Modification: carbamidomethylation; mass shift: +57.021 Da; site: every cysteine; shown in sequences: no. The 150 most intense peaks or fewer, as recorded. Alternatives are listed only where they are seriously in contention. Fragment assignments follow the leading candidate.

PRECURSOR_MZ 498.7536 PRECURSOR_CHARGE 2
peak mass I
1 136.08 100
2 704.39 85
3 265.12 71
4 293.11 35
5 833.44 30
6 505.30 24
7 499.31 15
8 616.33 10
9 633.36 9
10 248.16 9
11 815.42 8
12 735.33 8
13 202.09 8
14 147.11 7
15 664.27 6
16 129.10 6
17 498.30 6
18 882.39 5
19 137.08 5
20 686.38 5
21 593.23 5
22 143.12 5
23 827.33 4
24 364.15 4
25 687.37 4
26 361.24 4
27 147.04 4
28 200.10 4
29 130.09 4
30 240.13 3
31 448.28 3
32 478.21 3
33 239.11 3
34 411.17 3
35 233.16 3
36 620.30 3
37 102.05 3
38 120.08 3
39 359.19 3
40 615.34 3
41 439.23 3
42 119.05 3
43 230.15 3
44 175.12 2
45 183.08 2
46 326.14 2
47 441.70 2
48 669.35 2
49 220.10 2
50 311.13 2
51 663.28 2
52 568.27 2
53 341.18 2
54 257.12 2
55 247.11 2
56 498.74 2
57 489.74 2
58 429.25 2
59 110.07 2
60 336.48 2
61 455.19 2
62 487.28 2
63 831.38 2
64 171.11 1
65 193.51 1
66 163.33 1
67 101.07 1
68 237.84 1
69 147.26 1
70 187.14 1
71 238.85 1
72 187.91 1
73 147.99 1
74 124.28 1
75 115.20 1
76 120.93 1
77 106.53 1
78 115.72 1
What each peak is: 147.11 = y1; 248.16 = y2; 361.24 = y3; 448.28 = y4; 505.30 = y5; 633.36 = y6; 704.39 = y7; 833.44 = y8; 293.11 = b2; 364.15 = b3; 129.10 = y1-H2O; 130.09 = y1-NH3; 230.15 = y2-H2O; 487.28 = y5-H2O; 615.34 = y6-H2O; 616.33 = y6-NH3; 686.38 = y7-H2O; 687.37 = y7-NH3; 815.42 = y8-H2O; 265.12 = a2; 200.10 = AQ internal; 257.12 = AQG internal; 359.19 = GSLT internal; 101.07 = immonium Q; 102.05 = immonium E; 136.08 = immonium Y; 137.08 = immonium Y isotope
Leading candidate: YEAQGSLTK
ID confidence: 99%
Modifications: none | Elemental formula: C43H69N11O16 | Calculated mass: 995.4924 Da | Precursor mass error: +0.3 ppm | Intensity explained: 75% | Order not fixed by the main ion series: none

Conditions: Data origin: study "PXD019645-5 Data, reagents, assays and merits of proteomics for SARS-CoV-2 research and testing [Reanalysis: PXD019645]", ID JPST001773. Proteolytic enzyme: trypsin. The instrument was Orbitrap Fusion Lumos.